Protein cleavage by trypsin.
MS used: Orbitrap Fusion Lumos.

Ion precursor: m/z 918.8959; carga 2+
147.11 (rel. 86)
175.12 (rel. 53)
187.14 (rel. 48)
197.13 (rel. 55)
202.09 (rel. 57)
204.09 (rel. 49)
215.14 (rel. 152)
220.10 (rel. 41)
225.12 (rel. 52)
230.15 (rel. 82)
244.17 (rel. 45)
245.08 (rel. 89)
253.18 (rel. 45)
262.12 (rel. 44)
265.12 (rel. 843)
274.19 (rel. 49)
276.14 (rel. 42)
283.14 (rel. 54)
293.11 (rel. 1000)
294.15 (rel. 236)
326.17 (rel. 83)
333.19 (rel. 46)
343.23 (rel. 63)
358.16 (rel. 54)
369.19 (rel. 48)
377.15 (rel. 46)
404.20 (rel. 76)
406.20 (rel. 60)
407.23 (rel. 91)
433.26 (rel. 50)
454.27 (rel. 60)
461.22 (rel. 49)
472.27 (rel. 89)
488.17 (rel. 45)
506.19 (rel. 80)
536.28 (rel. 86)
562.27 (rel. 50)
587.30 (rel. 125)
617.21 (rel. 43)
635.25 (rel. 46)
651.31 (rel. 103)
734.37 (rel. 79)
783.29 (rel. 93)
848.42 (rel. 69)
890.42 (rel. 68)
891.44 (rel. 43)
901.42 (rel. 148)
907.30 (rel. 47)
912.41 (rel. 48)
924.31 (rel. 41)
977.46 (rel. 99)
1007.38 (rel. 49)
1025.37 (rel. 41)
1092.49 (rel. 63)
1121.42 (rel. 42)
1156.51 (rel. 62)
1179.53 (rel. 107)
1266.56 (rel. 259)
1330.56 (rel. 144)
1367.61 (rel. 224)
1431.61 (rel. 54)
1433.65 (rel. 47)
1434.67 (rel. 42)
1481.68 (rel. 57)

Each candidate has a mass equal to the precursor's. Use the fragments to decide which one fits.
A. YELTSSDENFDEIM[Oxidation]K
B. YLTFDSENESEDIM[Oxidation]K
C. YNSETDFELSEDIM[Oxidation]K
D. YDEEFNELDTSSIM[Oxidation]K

A, which is YELTSSDENFDEIM[Oxidation]K.

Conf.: confident
Interpreted peaks: 293.11 (b(2)) | 265.12 (a(2)) | 294.15 (y(2)) | 1367.61 (y(12)-CH4SO) | 215.14 (internal LT) | 1330.56 (y(11)) | 587.30 (y(5)-CH4SO) | 651.31 (y(5)) | 977.46 (y(8)-CH4SO) | 407.23 (y(3)) | 245.08 (internal DE) | 472.27 (y(4)-CH4SO) | 536.28 (y(4)) | 230.15 (y(2)-CH4SO) | 506.19 (internal DENF) | 848.42 (y(7)-CH4SO) | 1092.49 (y(9)-CH4SO) | 343.23 (y(3)-CH4SO) | 1156.51 (y(9)) | 406.20 (b(3)) | 197.13 (internal LT-H2O) | 1431.61 (y(12)) | 358.16 (internal DEI) | 187.14 (internal LT-CO) | 912.41 (y(7)) | 377.15 (internal NFD) | 262.12 (internal NF) | 276.14 (y(2)-H2O)